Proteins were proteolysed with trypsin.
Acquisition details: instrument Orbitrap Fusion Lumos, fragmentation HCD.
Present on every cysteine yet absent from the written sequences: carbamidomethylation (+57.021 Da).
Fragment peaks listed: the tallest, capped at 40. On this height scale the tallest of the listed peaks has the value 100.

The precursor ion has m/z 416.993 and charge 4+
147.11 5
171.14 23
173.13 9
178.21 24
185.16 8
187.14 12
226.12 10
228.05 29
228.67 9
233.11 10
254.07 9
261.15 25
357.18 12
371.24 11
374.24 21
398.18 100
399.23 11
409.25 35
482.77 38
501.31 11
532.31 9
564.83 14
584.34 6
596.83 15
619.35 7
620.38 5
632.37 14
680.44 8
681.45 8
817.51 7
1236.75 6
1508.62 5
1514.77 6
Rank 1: TIRIPVHMIETINK [good]
PTMs: none
Formula: C74H129N21O20S
Monoisotopic mass: 1663.9443 Da
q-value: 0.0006
Observed mass: 1663.943 Da
Order not fixed by the main ion series: T1-R3, I4-V6, M8-T11
Annotation: 147.11 (y1); 187.14 (a2); 261.15 (y2); 371.24 (b3); 374.24 (y3); 409.25 (b7²⁺); 680.44 (b6); 817.51 (b7)